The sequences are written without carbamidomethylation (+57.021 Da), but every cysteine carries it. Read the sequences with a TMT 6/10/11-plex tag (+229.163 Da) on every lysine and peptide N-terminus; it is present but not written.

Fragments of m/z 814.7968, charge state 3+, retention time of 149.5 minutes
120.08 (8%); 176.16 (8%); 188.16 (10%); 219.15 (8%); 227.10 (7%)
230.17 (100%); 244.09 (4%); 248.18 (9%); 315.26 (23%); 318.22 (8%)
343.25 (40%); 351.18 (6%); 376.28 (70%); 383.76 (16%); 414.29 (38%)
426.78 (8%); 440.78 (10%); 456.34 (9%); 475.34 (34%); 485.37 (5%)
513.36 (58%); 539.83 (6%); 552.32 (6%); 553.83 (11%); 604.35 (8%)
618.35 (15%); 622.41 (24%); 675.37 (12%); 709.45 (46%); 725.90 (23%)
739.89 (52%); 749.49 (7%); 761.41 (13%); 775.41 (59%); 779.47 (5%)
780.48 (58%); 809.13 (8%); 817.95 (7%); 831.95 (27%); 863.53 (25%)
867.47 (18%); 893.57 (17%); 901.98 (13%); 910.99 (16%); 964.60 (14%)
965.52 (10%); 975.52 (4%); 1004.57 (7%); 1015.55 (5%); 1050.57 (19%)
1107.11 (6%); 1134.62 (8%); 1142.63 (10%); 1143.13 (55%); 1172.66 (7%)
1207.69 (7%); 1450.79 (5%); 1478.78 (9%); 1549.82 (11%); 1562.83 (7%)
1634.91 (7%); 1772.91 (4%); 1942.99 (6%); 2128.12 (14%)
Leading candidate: IAVPRNPEENEAIASFVK
Assignment confidence: 99%
Modifications: only the fixed ones
Theoretical neutral mass: 2441.3684 Da
Intensity explained: 78%
Bonds covered: 15 of 17
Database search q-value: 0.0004
Neutral mass: 2441.369 Da
Annotation:
120.08 (8%) imm. F; 176.16 (8%) ?; 188.16 (10%) ?; 219.15 (8%) ?; 227.10 (7%) internal-PE
230.17 (100%) cleaved tag; 244.09 (4%) internal-EN; 248.18 (9%) ?; 315.26 (23%) a1; 318.22 (8%) ?
343.25 (40%) b1; 351.18 (6%) ?; 376.28 (70%) y1; 383.76 (16%) b5++; 414.29 (38%) b2
426.78 (8%) ?; 440.78 (10%) b6++; 456.34 (9%) ?; 475.34 (34%) y2; 485.37 (5%) a3
513.36 (58%) b3; 539.83 (6%) ?; 552.32 (6%) ?; 553.83 (11%) b8++; 604.35 (8%) y9++
618.35 (15%) b9++; 622.41 (24%) y3; 675.37 (12%) b10++; 709.45 (46%) y4; 725.90 (23%) ?
739.89 (52%) b11++; 749.49 (7%) b5-NH3; 761.41 (13%) ?; 775.41 (59%) b12++; 779.47 (5%) ?
780.48 (58%) y5; 809.13 (8%) precursor-NH3+++; 817.95 (7%) ?; 831.95 (27%) b13++; 863.53 (25%) b6-NH3
867.47 (18%) b14++; 893.57 (17%) y6; 901.98 (13%) b15-H2O++; 910.99 (16%) b15++; 964.60 (14%) y7
965.52 (10%) y15++; 975.52 (4%) b16-H2O++; 1004.57 (7%) ?; 1015.55 (5%) ?; 1050.57 (19%) y17++
1107.11 (6%) ?; 1134.62 (8%) ?; 1142.63 (10%) ?; 1143.13 (55%) ?; 1172.66 (7%) ?
1207.69 (7%) y9; 1450.79 (5%) a11; 1478.78 (9%) b11; 1549.82 (11%) b12; 1562.83 (7%) y12
1634.91 (7%) ?; 1772.91 (4%) ?; 1942.99 (6%) ?; 2128.12 (14%) ?

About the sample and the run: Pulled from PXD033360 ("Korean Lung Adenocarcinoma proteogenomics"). The sample was sourced from Homo sapiens. The sample: material: lung tissue; clinical group: never-smoker lung adenocarcinoma without EGFR or ALK alteration; extract: tryptic peptides, high-pH reversed-phase fraction, global proteome; fraction: 2. The digest was prepared with trypsin. Data were collected with HCD fragmentation on Q Exactive.